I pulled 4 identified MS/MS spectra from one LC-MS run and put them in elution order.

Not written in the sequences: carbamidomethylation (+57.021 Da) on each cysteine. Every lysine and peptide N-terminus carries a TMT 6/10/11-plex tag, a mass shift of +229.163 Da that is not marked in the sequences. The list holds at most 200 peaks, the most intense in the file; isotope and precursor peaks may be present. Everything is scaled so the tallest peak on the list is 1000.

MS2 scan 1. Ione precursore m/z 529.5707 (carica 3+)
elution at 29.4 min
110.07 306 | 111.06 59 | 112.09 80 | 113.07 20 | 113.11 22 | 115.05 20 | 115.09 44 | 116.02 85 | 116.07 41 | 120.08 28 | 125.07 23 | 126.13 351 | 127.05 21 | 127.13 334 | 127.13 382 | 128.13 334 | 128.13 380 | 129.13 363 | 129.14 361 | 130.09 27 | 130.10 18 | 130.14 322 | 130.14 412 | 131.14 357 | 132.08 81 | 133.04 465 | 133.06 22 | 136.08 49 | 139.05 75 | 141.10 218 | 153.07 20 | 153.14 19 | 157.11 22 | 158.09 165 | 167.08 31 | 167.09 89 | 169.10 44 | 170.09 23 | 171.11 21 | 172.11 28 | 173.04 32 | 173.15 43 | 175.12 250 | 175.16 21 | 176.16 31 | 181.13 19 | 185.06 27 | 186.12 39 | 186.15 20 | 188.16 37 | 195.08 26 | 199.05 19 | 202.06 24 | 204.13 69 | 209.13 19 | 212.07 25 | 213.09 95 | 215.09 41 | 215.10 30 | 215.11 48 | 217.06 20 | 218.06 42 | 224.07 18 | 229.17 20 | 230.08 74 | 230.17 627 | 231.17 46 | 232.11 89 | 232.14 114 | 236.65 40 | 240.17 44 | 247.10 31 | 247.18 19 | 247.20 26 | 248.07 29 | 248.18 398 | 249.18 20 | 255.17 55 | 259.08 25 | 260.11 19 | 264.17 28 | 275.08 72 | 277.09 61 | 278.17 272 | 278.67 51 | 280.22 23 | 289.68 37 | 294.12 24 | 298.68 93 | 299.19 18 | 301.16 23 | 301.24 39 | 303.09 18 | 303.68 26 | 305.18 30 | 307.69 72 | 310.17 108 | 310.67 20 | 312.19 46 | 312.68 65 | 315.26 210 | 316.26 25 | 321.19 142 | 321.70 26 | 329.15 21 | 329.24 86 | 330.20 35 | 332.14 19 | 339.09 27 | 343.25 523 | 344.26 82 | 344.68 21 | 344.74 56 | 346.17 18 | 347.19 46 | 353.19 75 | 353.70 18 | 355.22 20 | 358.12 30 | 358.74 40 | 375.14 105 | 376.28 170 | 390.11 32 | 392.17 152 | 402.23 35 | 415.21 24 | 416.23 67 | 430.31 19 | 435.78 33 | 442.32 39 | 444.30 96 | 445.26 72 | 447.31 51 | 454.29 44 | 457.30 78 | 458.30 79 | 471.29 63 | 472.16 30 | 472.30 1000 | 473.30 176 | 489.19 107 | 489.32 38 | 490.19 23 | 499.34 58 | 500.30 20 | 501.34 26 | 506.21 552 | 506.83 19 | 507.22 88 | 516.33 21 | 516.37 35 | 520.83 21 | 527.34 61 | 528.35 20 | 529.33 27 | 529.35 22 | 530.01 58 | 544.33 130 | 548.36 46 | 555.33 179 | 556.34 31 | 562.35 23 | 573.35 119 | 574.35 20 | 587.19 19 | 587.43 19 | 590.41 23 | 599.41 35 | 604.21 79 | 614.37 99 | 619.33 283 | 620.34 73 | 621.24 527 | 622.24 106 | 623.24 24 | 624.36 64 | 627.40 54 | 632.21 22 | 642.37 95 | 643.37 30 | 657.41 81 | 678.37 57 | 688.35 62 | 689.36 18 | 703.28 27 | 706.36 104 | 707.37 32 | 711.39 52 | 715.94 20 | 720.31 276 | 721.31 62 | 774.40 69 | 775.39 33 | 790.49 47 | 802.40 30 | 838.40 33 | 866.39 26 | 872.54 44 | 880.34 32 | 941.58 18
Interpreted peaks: 175.12 y1, 232.14 y2, 392.17 y3, 506.21 y4, 621.24 y5, 720.31 y6, 880.34 y7, 343.25 b1, 472.30 b2, 619.33 b3, 706.36 b4, 866.39 b5, 157.11 y1-H2O, 158.09 y1-NH3, 215.11 y2-NH3, 375.14 y3-NH3, 489.19 y4-NH3, 604.21 y5-NH3, 703.28 y6-NH3, 454.29 b2-H2O, 555.33 b3-CH4SO, 642.37 b4-CH4SO, 688.35 b4-H2O, 802.40 b5-CH4SO, 315.26 a1, 444.30 a2, 678.37 a4, 838.40 a5, 215.10 internal-VD, 218.06 internal-CG, 230.08 internal-DN, 232.11 internal-CV-CO, 248.07 internal-SC, 259.08 internal-EM(+15.99)-H2O, 260.11 internal-CV, 275.08 internal-NC, 277.09 internal-EM(+15.99), 329.15 internal-VDN, 390.11 internal-DNC, 112.09 imm. R-NH3, 133.04 imm. C(cam), 230.17 intact tag, 126.13 tag reporter, 127.13 tag reporter, 127.13 tag reporter, 128.13 tag reporter, 128.13 tag reporter, 129.13 tag reporter, 129.14 tag reporter, 130.14 tag reporter, 130.14 tag reporter, 131.14 tag reporter, 231.17 intact tag isotope, 316.26 a1 isotope, 344.26 b1 isotope, 473.30 b2 isotope, 490.19 y4-NH3 isotope, 507.22 y4 isotope, 556.34 b3-CH4SO isotope, 620.34 b3 isotope, 622.24 y5 isotope, 643.37 b4-CH4SO isotope, 689.36 b4-H2O isotope, 707.37 b4 isotope, 721.31 y6 isotope
Peptide: IEM(+15.99)SCVDNCGR isolated at M+1 (0.99)
Elemental formula: C58[13C]4H105N18[15N]O23S3; Share of listed intensity explained: 63%; From protein: Ubiquitin-conjugating enzyme E2, putative (PF3D7_0305700, O97241); Measured neutral mass: 1585.690 Da (M+1 peak)

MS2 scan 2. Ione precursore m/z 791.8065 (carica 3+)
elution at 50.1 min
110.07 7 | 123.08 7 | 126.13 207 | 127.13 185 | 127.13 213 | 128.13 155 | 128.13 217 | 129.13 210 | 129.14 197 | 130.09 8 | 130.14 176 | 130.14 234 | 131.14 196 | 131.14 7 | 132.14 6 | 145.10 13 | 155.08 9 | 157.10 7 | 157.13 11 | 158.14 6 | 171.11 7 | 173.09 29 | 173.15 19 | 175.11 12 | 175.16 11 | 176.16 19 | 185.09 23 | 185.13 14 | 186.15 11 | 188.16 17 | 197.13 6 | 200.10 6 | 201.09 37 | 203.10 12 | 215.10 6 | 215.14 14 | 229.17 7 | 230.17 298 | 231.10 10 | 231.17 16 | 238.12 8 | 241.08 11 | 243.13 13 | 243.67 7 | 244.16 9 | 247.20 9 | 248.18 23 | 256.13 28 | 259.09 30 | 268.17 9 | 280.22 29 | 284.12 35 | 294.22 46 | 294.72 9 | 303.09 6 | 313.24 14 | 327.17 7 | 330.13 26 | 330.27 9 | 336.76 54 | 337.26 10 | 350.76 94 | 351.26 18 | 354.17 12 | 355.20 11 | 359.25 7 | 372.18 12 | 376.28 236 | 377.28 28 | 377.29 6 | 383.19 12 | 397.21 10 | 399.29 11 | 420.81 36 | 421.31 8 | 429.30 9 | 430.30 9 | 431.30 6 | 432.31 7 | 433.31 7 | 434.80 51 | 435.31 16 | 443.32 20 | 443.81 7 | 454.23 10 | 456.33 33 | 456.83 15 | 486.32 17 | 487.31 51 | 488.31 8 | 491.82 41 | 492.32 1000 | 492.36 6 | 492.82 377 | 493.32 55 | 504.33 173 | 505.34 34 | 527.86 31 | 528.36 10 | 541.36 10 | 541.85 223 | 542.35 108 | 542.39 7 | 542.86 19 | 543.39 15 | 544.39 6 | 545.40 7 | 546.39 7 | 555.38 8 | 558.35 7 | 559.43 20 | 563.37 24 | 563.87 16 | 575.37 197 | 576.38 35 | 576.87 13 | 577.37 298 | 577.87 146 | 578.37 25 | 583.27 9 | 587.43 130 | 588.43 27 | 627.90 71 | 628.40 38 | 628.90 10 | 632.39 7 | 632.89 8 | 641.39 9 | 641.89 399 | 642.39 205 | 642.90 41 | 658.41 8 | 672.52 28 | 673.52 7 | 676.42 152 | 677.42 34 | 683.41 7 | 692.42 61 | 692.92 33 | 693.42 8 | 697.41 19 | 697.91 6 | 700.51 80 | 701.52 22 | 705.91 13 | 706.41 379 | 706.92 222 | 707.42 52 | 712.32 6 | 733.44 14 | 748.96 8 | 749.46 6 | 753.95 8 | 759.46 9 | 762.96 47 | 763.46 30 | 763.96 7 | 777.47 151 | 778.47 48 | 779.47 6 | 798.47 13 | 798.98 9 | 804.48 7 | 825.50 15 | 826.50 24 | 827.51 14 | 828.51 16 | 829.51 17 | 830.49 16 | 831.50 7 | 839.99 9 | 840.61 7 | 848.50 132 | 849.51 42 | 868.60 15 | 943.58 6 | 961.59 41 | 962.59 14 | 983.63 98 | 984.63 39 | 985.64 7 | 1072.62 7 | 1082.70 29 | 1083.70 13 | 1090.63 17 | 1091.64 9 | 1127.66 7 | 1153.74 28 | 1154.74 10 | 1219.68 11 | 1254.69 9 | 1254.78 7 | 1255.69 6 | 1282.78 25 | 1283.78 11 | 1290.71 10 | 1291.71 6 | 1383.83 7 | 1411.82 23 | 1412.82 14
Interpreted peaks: 376.28 y1, 504.33 y2, 575.37 y3, 676.42 y4, 777.47 y5, 848.50 y6, 961.59 y7, 1090.63 y8, 1219.68 y9, 1290.71 y10, 587.43 b1, 294.22 b1 2+, 700.51 b2, 350.76 b2 2+, 399.29 b3 2+, 868.60 b4, 434.80 b4 2+, 983.63 b5, 492.32 b5 2+, 1082.70 b6, 541.85 b6 2+, 1153.74 b7, 577.37 b7 2+, 1282.78 b8, 641.89 b8 2+, 1411.82 b9, 706.41 b9 2+, 762.96 b10 2+, 798.47 b11 2+, 359.25 y1-NH3, 486.32 y2-H2O, 487.31 y2-NH3, 244.16 y2-NH3 2+, 558.35 y3-NH3, 658.41 y4-H2O, 759.46 y5-H2O, 830.49 y6-H2O, 943.58 y7-H2O, 1072.62 y8-H2O, 632.89 b8-H2O 2+, 697.41 b9-H2O 2+, 753.95 b10-H2O 2+, 839.99 b12-H2O 2+, 559.43 a1, 672.52 a2, 840.61 a4, 1254.78 a8, 1383.83 a9, 145.10 internal-AT-CO, 155.08 internal-AT-H2O, 157.13 internal-LA-CO, 171.11 internal-VA, 173.09 internal-AT, 175.11 internal-TT-CO, 185.09 internal-TT-H2O, 185.13 internal-LA, 200.10 internal-AQ, 201.09 internal-AE, 203.10 internal-TT, 215.10 internal-DV, 215.14 internal-EL-CO, 231.10 internal-EE-CO, 241.08 internal-EE-H2O, 243.13 internal-EL, 259.09 internal-EE, 284.12 internal-PAD, 330.13 internal-AEE, 354.17 internal-EEL-H2O, 372.18 internal-EEL, 383.19 internal-PADV, 397.21 internal-LPAD, 454.23 internal-PADVA, 583.27 internal-PADVAE, 230.17 intact tag, 126.13 tag reporter, 127.13 tag reporter, 127.13 tag reporter, 128.13 tag reporter, 128.13 tag reporter, 129.13 tag reporter, 129.14 tag reporter, 130.14 tag reporter, 130.14 tag reporter, 131.14 tag reporter, 131.14 tag reporter, 132.14 tag reporter isotope, 231.17 intact tag isotope, 294.72 b1 2+ isotope, 351.26 b2 2+ isotope, 377.28 y1 isotope, 435.31 b4 2+ isotope, 488.31 y2-NH3 isotope, 492.82 b5 2+ isotope, 493.32 b5 2+ 2nd isotope, 505.34 y2 isotope, 542.35 b6 2+ isotope, 542.86 b6 2+ 2nd isotope, 576.38 y3 isotope, 577.87 b7 2+ isotope, 578.37 b7 2+ 2nd isotope, 588.43 b1 isotope, 642.39 b8 2+ isotope, 642.90 b8 2+ 2nd isotope, 673.52 a2 isotope, 677.42 y4 isotope, 697.91 b9-H2O 2+ isotope, 701.52 b2 isotope, 706.92 b9 2+ isotope, 707.42 b9 2+ 2nd isotope, 763.46 b10 2+ isotope, 763.96 b10 2+ 2nd isotope, 778.47 y5 isotope, 779.47 y5 2nd isotope, 798.98 b11 2+ isotope, 831.50 y6-H2O isotope, 849.51 y6 isotope, 962.59 y7 isotope, 984.63 b5 isotope, 985.64 b5 2nd isotope, 1083.70 b6 isotope, 1091.64 y8 isotope, 1154.74 b7 isotope, 1283.78 b8 isotope, 1291.71 y10 isotope, 1412.82 b9 isotope
Peptide: KLPADVAEELATTAQK isolated at M+1 (0.99)
Elemental formula: C97[13C]12H185N22[15N]3O32; Share of listed intensity explained: 89%; Measured neutral mass: 2372.398 Da (M+1 peak)

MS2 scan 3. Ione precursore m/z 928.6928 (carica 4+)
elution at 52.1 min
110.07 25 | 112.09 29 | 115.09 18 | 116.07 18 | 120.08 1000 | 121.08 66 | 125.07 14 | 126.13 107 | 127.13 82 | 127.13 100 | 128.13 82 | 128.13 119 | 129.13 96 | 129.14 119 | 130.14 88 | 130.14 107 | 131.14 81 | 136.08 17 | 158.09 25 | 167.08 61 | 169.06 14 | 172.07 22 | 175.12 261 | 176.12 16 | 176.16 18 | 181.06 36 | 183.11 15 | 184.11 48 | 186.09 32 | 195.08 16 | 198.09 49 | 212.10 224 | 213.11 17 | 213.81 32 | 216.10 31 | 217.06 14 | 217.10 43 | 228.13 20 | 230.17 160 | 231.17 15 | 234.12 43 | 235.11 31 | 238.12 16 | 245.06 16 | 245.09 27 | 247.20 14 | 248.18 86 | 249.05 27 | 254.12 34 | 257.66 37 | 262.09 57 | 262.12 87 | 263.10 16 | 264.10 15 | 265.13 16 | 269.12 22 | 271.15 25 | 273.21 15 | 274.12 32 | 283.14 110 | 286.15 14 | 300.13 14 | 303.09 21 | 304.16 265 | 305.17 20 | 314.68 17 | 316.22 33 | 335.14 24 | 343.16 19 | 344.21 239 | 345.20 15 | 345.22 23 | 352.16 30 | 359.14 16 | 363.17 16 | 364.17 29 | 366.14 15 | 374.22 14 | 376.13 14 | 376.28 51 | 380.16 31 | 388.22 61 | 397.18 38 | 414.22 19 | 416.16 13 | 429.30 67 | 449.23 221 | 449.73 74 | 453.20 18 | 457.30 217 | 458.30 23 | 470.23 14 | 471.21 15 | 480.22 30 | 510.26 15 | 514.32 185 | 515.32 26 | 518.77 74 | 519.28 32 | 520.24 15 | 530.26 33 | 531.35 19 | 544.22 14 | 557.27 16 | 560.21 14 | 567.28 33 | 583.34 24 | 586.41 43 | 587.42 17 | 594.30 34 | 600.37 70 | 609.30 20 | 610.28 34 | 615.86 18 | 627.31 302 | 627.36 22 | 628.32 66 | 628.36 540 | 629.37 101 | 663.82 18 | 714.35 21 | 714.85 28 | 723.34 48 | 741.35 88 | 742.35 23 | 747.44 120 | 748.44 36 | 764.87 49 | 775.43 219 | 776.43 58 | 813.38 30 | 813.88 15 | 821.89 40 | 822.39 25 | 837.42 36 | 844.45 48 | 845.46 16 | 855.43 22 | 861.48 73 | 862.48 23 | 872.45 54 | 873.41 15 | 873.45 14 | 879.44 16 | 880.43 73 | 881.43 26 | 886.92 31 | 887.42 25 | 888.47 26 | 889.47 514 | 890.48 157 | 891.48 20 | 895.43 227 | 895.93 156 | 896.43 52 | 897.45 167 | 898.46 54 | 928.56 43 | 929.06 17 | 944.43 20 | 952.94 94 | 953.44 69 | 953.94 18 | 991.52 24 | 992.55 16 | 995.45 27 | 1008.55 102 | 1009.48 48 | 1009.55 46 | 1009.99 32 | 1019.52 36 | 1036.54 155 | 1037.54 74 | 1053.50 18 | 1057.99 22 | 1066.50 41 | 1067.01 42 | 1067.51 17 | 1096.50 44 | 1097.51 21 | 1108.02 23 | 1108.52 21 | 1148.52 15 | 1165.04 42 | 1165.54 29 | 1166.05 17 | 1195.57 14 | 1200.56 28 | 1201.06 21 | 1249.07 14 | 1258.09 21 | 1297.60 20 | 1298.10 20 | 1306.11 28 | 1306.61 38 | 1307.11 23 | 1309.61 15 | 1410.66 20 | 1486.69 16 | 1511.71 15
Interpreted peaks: 175.12 y1, 304.16 y2, 530.26 y4, 627.31 y5, 897.45 y7, 449.23 y7 2+, 557.27 y9 2+, 663.82 y11 2+, 714.35 y12 2+, 764.87 y13 2+, 821.89 y14 2+, 895.43 y15 2+, 952.94 y16 2+, 1009.48 y17 2+, 1066.50 y18 2+, 344.21 b1, 457.30 b2, 514.32 b3, 628.36 b4, 775.43 b5, 889.47 b6, 1036.54 b7, 158.09 y1-NH3, 286.15 y2-H2O, 609.30 y5-H2O, 610.28 y5-NH3, 879.44 y7-H2O, 880.43 y7-NH3, 995.45 y8-NH3, 1096.50 y9-NH3, 1195.57 y10-NH3, 1309.61 y11-NH3, 1410.66 y12-NH3, 1511.71 y13-NH3, 813.38 y14-NH3 2+, 886.92 y15-NH3 2+, 944.43 y16-NH3 2+, 1057.99 y18-NH3 2+, 872.45 b6-NH3, 1019.52 b7-NH3, 316.22 a1, 429.30 a2, 600.37 a4, 747.44 a5, 861.48 a6, 1008.55 a7, 172.07 internal-GN, 184.11 internal-PN-CO, 186.09 internal-NA, 198.09 internal-NT-H2O, 212.10 internal-PN, 216.10 internal-NT, 228.13 internal-NL, 234.12 internal-NF-CO, 235.11 internal-DF-CO, 262.09 internal-NM(+15.99), 262.12 internal-NF, 263.10 internal-DF, 271.15 internal-NR, 283.14 internal-PNA, 300.13 internal-NAN, 343.16 internal-NLD, 363.17 internal-FNT, 376.13 internal-NM(+15.99)N, 397.18 internal-PNAN, 453.20 internal-PPEE, 544.22 internal-PNANM(+15.99), 112.09 imm. R-NH3, 120.08 imm. F, 230.17 intact tag, 126.13 tag reporter, 127.13 tag reporter, 127.13 tag reporter, 128.13 tag reporter, 128.13 tag reporter, 129.13 tag reporter, 129.14 tag reporter, 130.14 tag reporter, 130.14 tag reporter, 131.14 tag reporter, 121.08 imm. F isotope, 176.12 y1 isotope, 213.11 internal-PN isotope, 231.17 intact tag isotope, 305.17 y2 isotope, 345.22 b1 isotope, 449.73 y7 2+ isotope, 458.30 b2 isotope, 515.32 b3 isotope, 628.32 y5 isotope, 629.37 b4 isotope, 714.85 y12 2+ isotope, 748.44 a5 isotope, 776.43 b5 isotope, 813.88 y14-NH3 2+ isotope, 822.39 y14 2+ isotope, 862.48 a6 isotope, 873.45 b6-NH3 isotope, 881.43 y7-NH3 isotope, 887.42 y15-NH3 2+ isotope, 890.48 b6 isotope, 891.48 b6 2nd isotope, 895.93 y15 2+ isotope, 896.43 y15 2+ 2nd isotope, 898.46 y7 isotope, 953.44 y16 2+ isotope, 953.94 y16 2+ 2nd isotope, 1009.55 a7 isotope, 1009.99 y17 2+ isotope, 1037.54 b7 isotope, 1067.01 y18 2+ isotope, 1067.51 y18 2+ 2nd isotope, 1097.51 y9-NH3 isotope
Peptide: NLGNFNFPNANM(+15.99)NLDFNTTNVTDNRPPEER isolated at M+1 (0.95)
Elemental formula: C155[13C]4H241N46[15N]O54S; Share of listed intensity explained: 80%; From protein: Ubiquitin domain-containing protein DSK2, putative (PF3D7_1113400, Q8IIM8); Measured neutral mass: 3710.742 Da (M+1 peak)

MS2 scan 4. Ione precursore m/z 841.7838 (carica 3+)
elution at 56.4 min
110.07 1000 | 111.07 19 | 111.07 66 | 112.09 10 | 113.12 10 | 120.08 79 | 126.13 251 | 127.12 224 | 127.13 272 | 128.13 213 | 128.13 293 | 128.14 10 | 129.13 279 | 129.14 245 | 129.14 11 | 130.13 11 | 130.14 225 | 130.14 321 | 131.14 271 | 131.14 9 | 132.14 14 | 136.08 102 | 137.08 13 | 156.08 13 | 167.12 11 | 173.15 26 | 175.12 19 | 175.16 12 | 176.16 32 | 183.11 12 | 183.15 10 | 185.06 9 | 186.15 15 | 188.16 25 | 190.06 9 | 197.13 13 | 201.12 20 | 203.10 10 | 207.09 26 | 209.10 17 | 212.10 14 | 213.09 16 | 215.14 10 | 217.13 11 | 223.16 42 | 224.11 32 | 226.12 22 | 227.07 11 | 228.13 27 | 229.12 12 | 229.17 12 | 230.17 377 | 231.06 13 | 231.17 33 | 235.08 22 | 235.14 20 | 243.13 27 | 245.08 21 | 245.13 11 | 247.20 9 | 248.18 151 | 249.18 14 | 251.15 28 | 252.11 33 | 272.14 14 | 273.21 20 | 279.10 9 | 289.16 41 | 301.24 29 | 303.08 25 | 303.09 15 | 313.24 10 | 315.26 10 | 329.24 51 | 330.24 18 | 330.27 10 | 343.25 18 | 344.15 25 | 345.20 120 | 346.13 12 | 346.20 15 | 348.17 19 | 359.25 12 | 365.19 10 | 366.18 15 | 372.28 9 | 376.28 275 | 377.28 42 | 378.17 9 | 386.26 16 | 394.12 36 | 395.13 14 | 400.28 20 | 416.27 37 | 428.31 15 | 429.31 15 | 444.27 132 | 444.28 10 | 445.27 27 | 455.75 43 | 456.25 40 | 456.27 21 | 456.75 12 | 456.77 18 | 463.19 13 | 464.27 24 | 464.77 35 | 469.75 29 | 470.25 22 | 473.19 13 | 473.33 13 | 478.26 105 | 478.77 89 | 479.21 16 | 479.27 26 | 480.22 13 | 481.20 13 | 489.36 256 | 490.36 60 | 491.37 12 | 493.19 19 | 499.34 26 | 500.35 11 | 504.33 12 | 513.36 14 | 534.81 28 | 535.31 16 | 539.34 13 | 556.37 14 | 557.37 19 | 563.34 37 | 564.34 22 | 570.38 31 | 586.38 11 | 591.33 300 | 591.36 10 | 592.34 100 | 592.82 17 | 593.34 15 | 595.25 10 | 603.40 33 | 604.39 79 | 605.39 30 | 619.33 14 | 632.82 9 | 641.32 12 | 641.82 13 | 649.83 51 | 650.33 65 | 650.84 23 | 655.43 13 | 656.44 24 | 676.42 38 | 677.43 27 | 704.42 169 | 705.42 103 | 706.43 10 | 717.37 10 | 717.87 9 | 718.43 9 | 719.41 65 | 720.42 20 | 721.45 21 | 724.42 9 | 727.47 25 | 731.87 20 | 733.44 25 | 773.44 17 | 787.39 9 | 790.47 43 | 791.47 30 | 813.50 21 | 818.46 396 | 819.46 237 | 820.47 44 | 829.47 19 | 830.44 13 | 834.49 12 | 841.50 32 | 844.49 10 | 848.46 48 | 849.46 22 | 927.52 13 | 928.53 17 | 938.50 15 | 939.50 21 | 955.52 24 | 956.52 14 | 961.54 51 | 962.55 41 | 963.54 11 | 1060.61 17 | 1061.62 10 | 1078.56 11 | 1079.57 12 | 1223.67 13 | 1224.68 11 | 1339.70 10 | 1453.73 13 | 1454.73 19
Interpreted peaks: 376.28 y1, 489.36 y2, 604.39 y3, 719.41 y4, 848.46 y5, 961.54 y6, 1060.61 y7, 1223.67 y8, 1453.73 y10, 345.20 b1, 444.27 b2, 591.33 b3, 704.42 b4, 818.46 b5, 955.52 b6, 478.26 b6 2+, 534.81 b7 2+, 649.83 b9 2+, 359.25 y1-NH3, 586.38 y3-H2O, 830.44 y5-H2O, 938.50 b6-NH3, 469.75 b6-NH3 2+, 641.32 b9-NH3 2+, 416.27 a2, 563.34 a3, 676.42 a4, 790.47 a5, 927.52 a6, 201.12 internal-IN(+0.98)-CO, 215.14 internal-LE-CO, 223.16 internal-HI-CO, 224.11 internal-NH-CO, 227.07 internal-ED-H2O, 228.13 internal-IN, 229.12 internal-IN(+0.98), 231.06 internal-N(+0.98)D, 243.13 internal-LE, 245.08 internal-ED, 251.15 internal-HI, 252.11 internal-NH, 279.10 internal-DY, 344.15 internal-IN(+0.98)D, 365.19 internal-INH, 366.18 internal-HIN(+0.98), 378.17 internal-DYV, 394.12 internal-N(+0.98)DY, 473.19 internal-LEDD, 480.22 internal-NHIN(+0.98), 481.20 internal-HIN(+0.98)D, 493.19 internal-N(+0.98)DYV, 110.07 imm. H, 120.08 imm. F, 136.08 imm. Y, 230.17 intact tag, 126.13 tag reporter, 127.12 tag reporter, 127.13 tag reporter, 128.13 tag reporter, 128.13 tag reporter, 128.14 tag reporter, 129.13 tag reporter, 129.14 tag reporter, 129.14 tag reporter, 130.13 tag reporter, 130.14 tag reporter, 130.14 tag reporter, 131.14 tag reporter, 131.14 tag reporter, 111.07 imm. H isotope, 132.14 tag reporter isotope, 137.08 imm. Y isotope, 231.17 intact tag isotope, 346.20 b1 isotope, 377.28 y1 isotope, 395.13 internal-N(+0.98)DY isotope, 445.27 b2 isotope, 470.25 b6-NH3 2+ isotope, 478.77 b6 2+ isotope, 479.27 b6 2+ 2nd isotope, 490.36 y2 isotope, 491.37 y2 2nd isotope, 535.31 b7 2+ isotope, 564.34 a3 isotope, 592.34 b3 isotope, 593.34 b3 2nd isotope, 605.39 y3 isotope, 641.82 b9-NH3 2+ isotope, 650.33 b9 2+ isotope, 650.84 b9 2+ 2nd isotope, 677.43 a4 isotope, 705.42 b4 isotope, 706.43 b4 2nd isotope, 720.42 y4 isotope, 791.47 a5 isotope, 819.46 b5 isotope, 820.47 b5 2nd isotope, 849.46 y5 isotope, 928.53 a6 isotope, 939.50 b6-NH3 isotope, 956.52 b6 isotope, 962.55 y6 isotope, 963.54 y6 2nd isotope, 1061.62 y7 isotope, 1224.68 y8 isotope, 1454.73 y10 isotope
Peptide: DVFINHIN(+0.98)DYVLEDDIK isolated at M+2 (0.90)
Elemental formula: C109[13C]8H179N23[15N]2O36; Share of listed intensity explained: 83%; From protein: Putative farnesyl pyrophosphate synthase (Q86GK8); Measured neutral mass: 2522.330 Da (M+2 peak)

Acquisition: Source species: Plasmodium falciparum. Sample conditions: run type: fraction series; material: live cells; treatment: SC83288 dose series and vehicle (DMSO); thermal challenge temperature: 37 °C; TMT channels: 10-point SC83288 concentration range and DMSO; fraction: 8. The proteins underwent trypsin digestion. The mass spectrometer used was Q Exactive, with HCD as the fragmentation method.